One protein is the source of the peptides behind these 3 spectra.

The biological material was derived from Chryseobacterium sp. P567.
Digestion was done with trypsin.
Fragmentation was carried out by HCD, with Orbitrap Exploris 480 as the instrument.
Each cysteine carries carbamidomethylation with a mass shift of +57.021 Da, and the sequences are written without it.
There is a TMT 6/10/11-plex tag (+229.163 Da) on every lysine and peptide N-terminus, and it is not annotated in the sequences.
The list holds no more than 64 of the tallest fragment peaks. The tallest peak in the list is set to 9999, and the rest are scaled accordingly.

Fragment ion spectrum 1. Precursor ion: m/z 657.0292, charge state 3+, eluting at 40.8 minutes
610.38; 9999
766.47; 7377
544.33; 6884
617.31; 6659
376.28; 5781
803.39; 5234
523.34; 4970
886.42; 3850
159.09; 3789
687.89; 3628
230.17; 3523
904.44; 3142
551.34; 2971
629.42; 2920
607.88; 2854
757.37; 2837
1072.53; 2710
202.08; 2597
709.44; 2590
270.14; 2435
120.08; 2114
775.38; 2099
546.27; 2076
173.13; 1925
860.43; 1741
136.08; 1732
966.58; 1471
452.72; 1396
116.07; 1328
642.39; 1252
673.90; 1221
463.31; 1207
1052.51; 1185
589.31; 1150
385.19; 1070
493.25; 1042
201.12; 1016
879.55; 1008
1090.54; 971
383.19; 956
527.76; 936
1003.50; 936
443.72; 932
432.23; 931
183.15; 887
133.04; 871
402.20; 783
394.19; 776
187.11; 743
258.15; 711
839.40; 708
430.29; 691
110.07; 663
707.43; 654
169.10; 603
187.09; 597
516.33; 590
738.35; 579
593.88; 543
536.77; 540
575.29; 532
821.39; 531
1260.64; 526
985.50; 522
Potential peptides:
* SDNAWTVSLGVSFK - 0.99
What each peak is: 120.08 imm. F, 159.09 imm. W, 169.10 internal-VS-H2O, 173.13 internal-TV-CO, 187.11 internal-VS, 201.12 internal-TV, 230.17 intact tag, 258.15 internal-SLG, 376.28 y1, 432.23 b2, 523.34 y2, 546.27 b3, 589.31 a4, 610.38 y3, 617.31 b4, 709.44 y4, 766.47 y5, 803.39 b5, 879.55 y6, 886.42 b6-H2O, 904.44 b6, 966.58 y7, 985.50 b7-H2O, 1003.50 b7, 1072.53 b8-H2O, 1090.54 b8, 1260.64 b10

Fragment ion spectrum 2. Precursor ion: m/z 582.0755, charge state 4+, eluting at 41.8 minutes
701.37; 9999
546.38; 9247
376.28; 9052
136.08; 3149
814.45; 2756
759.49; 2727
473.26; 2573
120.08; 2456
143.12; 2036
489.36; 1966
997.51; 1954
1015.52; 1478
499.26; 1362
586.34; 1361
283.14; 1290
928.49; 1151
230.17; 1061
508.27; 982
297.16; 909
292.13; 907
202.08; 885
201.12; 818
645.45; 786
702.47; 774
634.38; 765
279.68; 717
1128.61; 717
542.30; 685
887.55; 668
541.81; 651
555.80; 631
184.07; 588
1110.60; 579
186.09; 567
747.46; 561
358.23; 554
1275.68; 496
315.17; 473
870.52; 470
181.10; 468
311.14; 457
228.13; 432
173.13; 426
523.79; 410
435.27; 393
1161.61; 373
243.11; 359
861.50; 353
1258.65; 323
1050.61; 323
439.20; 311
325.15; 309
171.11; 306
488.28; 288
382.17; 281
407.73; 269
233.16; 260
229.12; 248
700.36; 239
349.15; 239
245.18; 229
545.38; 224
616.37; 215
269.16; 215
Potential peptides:
* QDIDINSIFYQGGVGIK - 0.99
What each peak is: 120.08 imm. F, 136.08 imm. Y, 143.12 internal-GI-CO, 171.11 internal-GI, 173.13 internal-SI-CO, 186.09 internal-QG, 201.12 internal-SI, 228.13 internal-IN, 229.12 internal-DI, 230.17 intact tag, 243.11 internal-QGG, 245.18 y2++, 283.14 internal-FY-CO, 292.13 internal-YQ, 297.16 internal-INS-H2O, 311.14 internal-FY, 315.17 internal-INS, 349.15 internal-YQG, 358.23 b1, 376.28 y1, 439.20 internal-FYQ, 473.26 b2, 489.36 y2, 546.38 y3, 586.34 b3, 645.45 y4, 701.37 b4, 702.47 y5, 759.49 y6, 814.45 b5, 870.52 y7-NH3, 887.55 y7, 928.49 b6, 997.51 b7-H2O, 1015.52 b7, 1050.61 y8, 1110.60 b8-H2O, 1128.61 b8, 1258.65 b9-NH3, 1275.68 b9

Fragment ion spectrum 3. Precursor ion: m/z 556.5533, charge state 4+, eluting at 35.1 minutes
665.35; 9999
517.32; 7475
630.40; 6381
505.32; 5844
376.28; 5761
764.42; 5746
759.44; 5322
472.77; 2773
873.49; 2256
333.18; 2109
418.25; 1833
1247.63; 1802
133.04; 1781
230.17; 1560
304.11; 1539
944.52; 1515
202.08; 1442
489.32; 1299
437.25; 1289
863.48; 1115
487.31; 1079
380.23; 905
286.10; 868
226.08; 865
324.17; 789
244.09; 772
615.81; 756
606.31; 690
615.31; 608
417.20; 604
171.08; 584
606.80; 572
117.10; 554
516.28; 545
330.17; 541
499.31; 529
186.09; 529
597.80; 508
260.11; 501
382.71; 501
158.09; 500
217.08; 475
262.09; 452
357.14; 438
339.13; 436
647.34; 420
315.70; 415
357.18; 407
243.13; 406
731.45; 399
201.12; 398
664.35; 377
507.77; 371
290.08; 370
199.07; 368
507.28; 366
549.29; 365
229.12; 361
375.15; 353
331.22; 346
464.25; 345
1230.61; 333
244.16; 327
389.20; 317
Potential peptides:
* TSVLENASTDLVVCEK - 0.99
What each peak is: 133.04 imm. C(cam), 158.09 internal-NA-CO, 186.09 internal-NA, 199.07 internal-TD-H2O, 201.12 internal-DL-CO, 217.08 internal-TD, 226.08 internal-EN-H2O, 229.12 internal-DL, 230.17 intact tag, 243.13 internal-LE, 244.09 internal-EN, 244.16 y2-H2O++, 260.11 internal-VC, 262.09 internal-CE-CO, 286.10 internal-STD-H2O, 290.08 internal-CE, 304.11 internal-STD, 324.17 y3-H2O++, 330.17 internal-TDL, 331.22 b1, 333.18 y3++, 357.18 internal-LEN, 375.15 internal-ASTD, 376.28 y1, 382.71 y4++, 417.20 internal-STDL, 418.25 b2, 487.31 y2-H2O, 489.32 a3, 499.31 b3-H2O, 505.32 y2, 517.32 b3, 630.40 b4, 647.34 y3-H2O, 665.35 y3, 731.45 a5, 759.44 b5, 764.42 y4, 863.48 y5, 873.49 b6, 944.52 b7, 1230.61 b10-NH3, 1247.63 b10

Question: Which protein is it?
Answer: OmpA family protein (EU348_05915, A0A411DK75, Chryseobacterium indologenes).

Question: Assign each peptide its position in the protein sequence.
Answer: QDIDINSIFYQGGVGIK (195-211), SDNAWTVSLGVSFK (262-275), TSVLENASTDLVVCEK (296-311).

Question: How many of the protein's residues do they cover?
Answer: The sequence coverage is 47 of 371 residues, equal to 13%.